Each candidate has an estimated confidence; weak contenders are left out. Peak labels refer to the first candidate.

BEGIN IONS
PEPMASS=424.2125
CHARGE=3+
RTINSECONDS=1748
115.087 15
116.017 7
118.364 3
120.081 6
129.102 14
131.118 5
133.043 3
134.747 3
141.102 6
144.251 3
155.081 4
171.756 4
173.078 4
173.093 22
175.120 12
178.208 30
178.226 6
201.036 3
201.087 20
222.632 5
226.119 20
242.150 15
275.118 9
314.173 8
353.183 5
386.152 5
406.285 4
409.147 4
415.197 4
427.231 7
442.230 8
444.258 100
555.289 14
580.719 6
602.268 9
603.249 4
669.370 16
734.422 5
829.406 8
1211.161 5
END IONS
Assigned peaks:
mz,ion
175.120,y1 +R
444.258,y4 +PAT
222.632,y4 2+
669.370,y6 +PQ
829.406,y7 +C[+57.0215]
415.197,y7 2+
201.087,b2 +AE
314.173,b3 +L
442.230,b4 +Q
602.268,b5 +C[+57.0215]
427.231,y4-NH3
555.289,y5-NH3
173.093,a2
226.119,internal-PQ
242.150,internal-LQ
386.152,internal-QC[+57.0215]P
133.043,imm. C(cam)
Plausible peptides:
* AELQC[+57.0215]PQPATR: almost certain, 99%
Mods: carbamidomethylation on C5 | Formula: C52H87N17O18S | Theoretical neutral mass: 1269.6136 Da | Explained intensity: 64% | Bond coverage: 6 of 10 | Neutral mass: 1269.616 Da

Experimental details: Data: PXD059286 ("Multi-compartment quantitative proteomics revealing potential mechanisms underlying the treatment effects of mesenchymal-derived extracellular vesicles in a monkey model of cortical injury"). Sampled organism(s): Macaca mulatta. Digest: trypsin. Instrument used: Orbitrap Fusion Lumos. Fragmentation used: HCD.